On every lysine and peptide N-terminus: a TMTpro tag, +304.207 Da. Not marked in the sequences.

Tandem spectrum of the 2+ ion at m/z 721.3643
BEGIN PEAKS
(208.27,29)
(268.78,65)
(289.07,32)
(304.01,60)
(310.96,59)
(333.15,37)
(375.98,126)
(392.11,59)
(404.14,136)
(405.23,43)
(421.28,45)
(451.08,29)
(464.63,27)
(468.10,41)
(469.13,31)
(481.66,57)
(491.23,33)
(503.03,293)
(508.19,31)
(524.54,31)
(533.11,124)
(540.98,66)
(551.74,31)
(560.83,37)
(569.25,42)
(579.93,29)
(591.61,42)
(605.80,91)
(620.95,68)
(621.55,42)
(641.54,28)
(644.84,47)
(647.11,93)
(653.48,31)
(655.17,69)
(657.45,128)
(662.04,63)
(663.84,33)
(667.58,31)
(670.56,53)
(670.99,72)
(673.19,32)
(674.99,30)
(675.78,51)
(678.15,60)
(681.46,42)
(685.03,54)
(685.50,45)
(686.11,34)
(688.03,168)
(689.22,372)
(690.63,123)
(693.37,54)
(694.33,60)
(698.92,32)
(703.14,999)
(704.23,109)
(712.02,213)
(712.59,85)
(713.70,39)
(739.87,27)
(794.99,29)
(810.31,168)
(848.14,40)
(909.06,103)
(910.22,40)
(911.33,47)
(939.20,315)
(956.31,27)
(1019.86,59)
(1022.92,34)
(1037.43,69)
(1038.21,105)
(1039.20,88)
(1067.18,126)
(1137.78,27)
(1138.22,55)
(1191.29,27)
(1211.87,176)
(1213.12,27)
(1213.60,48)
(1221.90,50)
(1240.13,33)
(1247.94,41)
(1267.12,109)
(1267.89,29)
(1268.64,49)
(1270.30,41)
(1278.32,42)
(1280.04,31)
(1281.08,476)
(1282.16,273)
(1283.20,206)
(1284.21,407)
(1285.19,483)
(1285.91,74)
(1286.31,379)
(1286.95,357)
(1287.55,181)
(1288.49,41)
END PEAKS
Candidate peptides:
  VENYEQAER [90%]
Mods: only the fixed ones | Elemental formula: C55[13C]7H97N15[15N]2O22 | Calculated monoisotopic mass: 1440.7170 Da | Bonds covered: 7 of 8 | Observed mass: 1440.714 Da | Order not fixed by the main ion series: E8-R9
Peak labels: y2 (304.01), y4 (503.03), y7 (909.06), y8 (1038.21), b1 (404.14), b2 (533.11), b3 (647.11), b4 (810.31), b5 (939.20), b6 (1067.18), b7 (1138.22), a1 (375.98), prec-H2O²⁺ (712.02), b1 13C (405.23), y7 13C (910.22), y8 13C (1039.20)

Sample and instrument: Sample from Bacillus phage SPO1. The sample: material: phage-infected cell lysate; extract: soluble protein after heat treatment (PISA); multiplexed conditions: buffer control, 3′3′-cGAMP 200 µM, 3′3′-cGG 200 µM; heat gradient 48–58 °C. For digestion, trypsin was used. Recorded with CID fragmentation (instrument: Orbitrap Eclipse). Low-resolution MS/MS; allow 0.5 m/z on fragment masses.